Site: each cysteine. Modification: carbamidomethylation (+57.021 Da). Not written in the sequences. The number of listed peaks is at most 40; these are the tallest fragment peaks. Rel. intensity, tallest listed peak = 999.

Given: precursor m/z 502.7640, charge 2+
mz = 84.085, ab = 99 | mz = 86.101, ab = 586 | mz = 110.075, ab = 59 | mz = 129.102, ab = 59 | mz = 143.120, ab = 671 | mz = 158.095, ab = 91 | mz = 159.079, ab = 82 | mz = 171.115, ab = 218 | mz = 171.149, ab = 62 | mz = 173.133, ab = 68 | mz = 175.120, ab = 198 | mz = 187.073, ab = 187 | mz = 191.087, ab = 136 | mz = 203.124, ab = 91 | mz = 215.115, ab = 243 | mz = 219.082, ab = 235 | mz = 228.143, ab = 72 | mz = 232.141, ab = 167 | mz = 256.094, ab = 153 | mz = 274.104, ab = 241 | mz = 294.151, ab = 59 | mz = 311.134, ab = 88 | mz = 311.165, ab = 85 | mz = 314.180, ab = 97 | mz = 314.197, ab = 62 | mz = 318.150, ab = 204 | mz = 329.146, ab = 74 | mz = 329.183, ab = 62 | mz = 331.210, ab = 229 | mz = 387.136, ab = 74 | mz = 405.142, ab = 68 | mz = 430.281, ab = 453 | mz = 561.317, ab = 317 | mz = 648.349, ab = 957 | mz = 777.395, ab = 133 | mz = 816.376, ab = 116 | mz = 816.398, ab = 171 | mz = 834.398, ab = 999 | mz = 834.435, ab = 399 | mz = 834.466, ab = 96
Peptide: GLGESMVVGR
Probability correct: 99%
Modifications: none; Elemental formula: C41H73N13O14S; Monoisotopic mass: 1003.5121 Da; Error: +1.4 ppm; Share of listed intensity explained: 73%; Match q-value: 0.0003; Precursor neutral mass: 1003.513 Da
Fragment assignments: 143.120 a2; 158.095 y1-NH3; 171.115 b2; 175.120 y1; 187.073 int. GE; 191.087 int. SM-CO; 215.115 y2-NH3; 219.082 int. SM; 232.141 y2; 256.094 int. GES-H2O; 274.104 int. GES; 314.180 y3-NH3; 318.150 int. SMV; 331.210 y3; 405.142 int. GESM; 430.281 y4; 561.317 y5; 648.349 y6; 777.395 y7; 816.398 y8-H2O; 834.398 y8

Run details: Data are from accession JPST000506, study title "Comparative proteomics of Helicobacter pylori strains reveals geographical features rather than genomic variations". Experimental condition: organism: Helicobacter pylori. Proteins were cut into peptides with trypsin.